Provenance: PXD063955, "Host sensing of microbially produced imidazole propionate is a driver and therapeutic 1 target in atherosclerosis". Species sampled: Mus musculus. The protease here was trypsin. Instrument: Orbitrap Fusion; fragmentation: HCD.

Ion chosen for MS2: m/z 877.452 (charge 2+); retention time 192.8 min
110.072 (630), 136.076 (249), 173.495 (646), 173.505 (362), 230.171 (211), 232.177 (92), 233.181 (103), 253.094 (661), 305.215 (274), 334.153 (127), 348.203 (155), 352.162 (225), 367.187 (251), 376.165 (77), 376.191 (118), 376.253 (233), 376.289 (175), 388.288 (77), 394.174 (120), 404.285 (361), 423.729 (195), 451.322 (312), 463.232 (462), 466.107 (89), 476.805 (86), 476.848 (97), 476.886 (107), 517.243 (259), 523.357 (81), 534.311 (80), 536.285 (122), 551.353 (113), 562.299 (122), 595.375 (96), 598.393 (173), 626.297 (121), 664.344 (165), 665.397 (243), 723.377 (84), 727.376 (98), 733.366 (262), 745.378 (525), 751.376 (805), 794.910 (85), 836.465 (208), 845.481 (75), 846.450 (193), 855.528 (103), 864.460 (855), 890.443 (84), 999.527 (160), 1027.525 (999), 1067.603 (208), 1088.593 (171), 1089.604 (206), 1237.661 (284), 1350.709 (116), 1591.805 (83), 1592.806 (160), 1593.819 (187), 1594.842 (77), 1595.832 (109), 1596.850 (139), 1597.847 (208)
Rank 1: [+304.2071]-AC[+57.0215]QSIYPLHDVF, firm
Mods: a TMTpro tag on the N-terminus and carbamidomethylation on C2
Monoisotopic mass: 1752.8830 Da
Intensity explained: 56%
Measured neutral mass: 1752.889 Da
Order taken from the database: P7-L8, H9-D10
Peak labels:
* 517.24 = y4
* 727.38 = y6
* 890.44 = y7
* 376.25 = b1
* 536.29 = b2
* 664.34 = b3
* 751.38 = b4
* 864.46 = b5
* 1027.53 = b6
* 1237.66 = b8
* 745.38 = b10 2+
* 794.91 = b11 2+
* 733.37 = b4-H2O
* 846.45 = b5-H2O
* 723.38 = a4
* 836.47 = a5
* 999.53 = a6
* 253.09 = int HD
* 348.20 = int PLH
* 352.16 = int HDV
* 463.23 = int PLHD
* 562.30 = int PLHDV
* 110.07 = Imm-H
* 136.08 = Imm-Y
* 305.22 = intact tag